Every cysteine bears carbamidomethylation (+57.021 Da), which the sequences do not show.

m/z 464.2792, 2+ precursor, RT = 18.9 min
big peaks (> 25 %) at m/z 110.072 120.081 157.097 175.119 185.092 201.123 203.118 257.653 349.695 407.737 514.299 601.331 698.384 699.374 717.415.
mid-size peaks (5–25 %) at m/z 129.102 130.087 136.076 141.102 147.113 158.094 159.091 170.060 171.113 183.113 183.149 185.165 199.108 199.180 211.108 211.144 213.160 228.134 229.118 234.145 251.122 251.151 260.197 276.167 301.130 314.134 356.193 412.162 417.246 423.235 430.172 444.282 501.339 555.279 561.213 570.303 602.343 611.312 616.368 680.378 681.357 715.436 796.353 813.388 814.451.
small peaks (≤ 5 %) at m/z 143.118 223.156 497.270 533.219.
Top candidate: LPTDIQLK
Estimated confidence: very likely, 90%
Formula: C42H74N10O13 | Matched intensity: 13% | Protein: Signal recognition particle subunit SRP68 (SRP68, P38687) | Position in protein: 518-525 | Observed mass: 926.544 Da | Specificity: one end was not made by the enzyme | Stretches of unproven order: I5-Q6
Peak annotations: y1 = 147.113; y2 = 260.197; y4 = 501.339; y5 = 616.368; y6 = 717.415; y7++ = 407.737; b2 = 211.144; y1-H2O = 129.102; y1-NH3 = 130.087; a2 = 183.149

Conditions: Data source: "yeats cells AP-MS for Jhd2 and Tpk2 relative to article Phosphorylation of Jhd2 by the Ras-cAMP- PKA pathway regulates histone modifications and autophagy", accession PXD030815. The sample under study is from Saccharomyces cerevisiae. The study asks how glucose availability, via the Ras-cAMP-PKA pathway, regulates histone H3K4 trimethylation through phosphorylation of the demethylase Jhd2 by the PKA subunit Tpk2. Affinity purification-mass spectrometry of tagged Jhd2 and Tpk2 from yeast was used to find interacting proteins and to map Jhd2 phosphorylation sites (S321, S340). Conditions of this sample: material: affinity-purified protein complexes from cell lysate; medium: YPD rich medium; time: grown to OD600 1.0; extract: anti-FLAG or IgG bead affinity purification, on-bead trypsin digest. The protease here was trypsin. Run on Q Exactive HF, fragmented with HCD.